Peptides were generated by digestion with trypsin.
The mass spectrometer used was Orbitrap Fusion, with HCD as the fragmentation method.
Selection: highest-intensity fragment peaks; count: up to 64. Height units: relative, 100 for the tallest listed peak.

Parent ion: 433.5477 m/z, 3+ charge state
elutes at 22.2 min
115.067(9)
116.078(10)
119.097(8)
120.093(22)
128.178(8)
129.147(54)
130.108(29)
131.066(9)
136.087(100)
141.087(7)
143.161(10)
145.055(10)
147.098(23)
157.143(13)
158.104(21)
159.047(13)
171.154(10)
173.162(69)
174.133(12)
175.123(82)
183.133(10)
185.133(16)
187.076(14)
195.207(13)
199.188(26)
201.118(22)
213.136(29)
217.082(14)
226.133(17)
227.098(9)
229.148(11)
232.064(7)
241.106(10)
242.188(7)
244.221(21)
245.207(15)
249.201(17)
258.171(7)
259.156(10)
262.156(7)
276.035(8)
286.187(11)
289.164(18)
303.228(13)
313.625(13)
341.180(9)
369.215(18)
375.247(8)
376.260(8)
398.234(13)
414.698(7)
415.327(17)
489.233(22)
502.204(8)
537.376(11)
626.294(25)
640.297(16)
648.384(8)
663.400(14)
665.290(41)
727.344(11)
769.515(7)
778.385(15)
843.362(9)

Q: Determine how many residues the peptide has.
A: 11 residues in total.

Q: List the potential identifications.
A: LLDETTHGQER [99%]

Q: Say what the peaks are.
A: {"414.698": "y7^2+", "489.233": "y4", "626.294": "y5", "727.344": "y6"}

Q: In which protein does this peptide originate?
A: Dynein heavy chain (AB1Y20_007882, A0AB34IW81), residues 83 to 93.

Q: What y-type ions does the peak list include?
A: y4, y5, y6 and y7.

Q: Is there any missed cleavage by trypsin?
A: No, none.

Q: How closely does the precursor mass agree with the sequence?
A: Calculation gives m/z 433.5494, hence an error of -3.8 ppm.